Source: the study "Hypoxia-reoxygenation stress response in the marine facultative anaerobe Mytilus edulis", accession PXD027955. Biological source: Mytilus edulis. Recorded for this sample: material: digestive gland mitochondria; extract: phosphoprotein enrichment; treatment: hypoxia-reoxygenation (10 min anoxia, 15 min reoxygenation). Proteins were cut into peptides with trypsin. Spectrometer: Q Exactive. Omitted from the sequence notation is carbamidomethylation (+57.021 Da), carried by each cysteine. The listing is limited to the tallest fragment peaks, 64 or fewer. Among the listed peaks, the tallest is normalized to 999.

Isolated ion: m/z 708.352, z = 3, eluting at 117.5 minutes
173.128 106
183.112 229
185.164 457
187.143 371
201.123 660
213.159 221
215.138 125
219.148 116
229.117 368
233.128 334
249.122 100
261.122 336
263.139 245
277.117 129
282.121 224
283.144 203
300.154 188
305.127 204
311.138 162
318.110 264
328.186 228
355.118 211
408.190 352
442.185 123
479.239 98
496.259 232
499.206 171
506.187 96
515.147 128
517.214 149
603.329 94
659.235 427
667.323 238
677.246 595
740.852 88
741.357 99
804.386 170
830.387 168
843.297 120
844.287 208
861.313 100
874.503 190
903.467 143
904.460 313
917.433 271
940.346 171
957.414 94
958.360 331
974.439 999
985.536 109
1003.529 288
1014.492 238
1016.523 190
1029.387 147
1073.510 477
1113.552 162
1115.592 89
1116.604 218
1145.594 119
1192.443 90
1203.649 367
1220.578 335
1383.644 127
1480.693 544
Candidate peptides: {"VLDAMLPYFVGSYGNPHSR": "secure"}
Elemental formula: C97H143N25O27S
Matched intensity: 37%
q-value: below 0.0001
Protein: cysteine desulfurase (MEDL_41806, A0A8S3T4Y5)
Protein's organism: Mytilus edulis
Neutral mass: 2122.034 Da
Order not shown by the fragments: V1-L2, A4-L6, G14-N15, P16-R19
Annotated peaks: 185.16 [a2], 213.16 [b2], 300.15 [internal LDA], 318.11 [internal DAM], 328.19 [b3], 408.19 [internal PYF], 479.24 [y4-17], 496.26 [y4], 667.32 [y6], 740.85 [y13(2+)], 741.36 [y13(2+) M+1], 830.39 [y7], 903.47 [b8], 917.43 [y8], 957.41 [y9-17], 974.44 [y9], 1073.51 [y10], 1220.58 [y11], 1383.64 [y12], 1480.69 [y13]